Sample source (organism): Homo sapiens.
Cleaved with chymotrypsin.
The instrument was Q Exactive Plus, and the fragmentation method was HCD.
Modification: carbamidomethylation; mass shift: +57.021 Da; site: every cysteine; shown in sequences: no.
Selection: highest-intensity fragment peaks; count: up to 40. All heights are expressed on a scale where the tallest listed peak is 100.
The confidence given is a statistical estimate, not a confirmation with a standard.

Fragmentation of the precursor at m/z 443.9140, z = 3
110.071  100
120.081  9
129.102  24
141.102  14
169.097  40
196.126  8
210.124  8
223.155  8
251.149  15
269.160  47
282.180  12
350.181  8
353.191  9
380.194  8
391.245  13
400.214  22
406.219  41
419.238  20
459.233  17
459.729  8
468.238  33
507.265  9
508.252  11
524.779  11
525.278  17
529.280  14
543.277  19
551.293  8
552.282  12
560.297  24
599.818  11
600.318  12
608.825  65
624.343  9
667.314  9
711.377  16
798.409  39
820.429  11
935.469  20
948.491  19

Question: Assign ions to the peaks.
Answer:
immonium H 110.07
internal PA-CO 141.10
internal PA 169.10
y2-H2O 251.15
y2 269.16
b3 282.18
y3-NH3 380.19
y11+++ 406.22
internal PALH 419.24
y8-H2O++ 459.23
y8-NH3++ 459.73
y8++ 468.24
y4-H2O 507.27
y4-NH3 508.25
y9++ 524.78
y4 525.28
y10-H2O++ 551.29
y10++ 560.30
b11++ 599.82
b11++ M+1 600.32
y11++ 608.83
y5 624.34
y6 711.38
y7 798.41
y8 935.47

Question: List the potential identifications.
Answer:
  IPALHSSVQQHL	0.99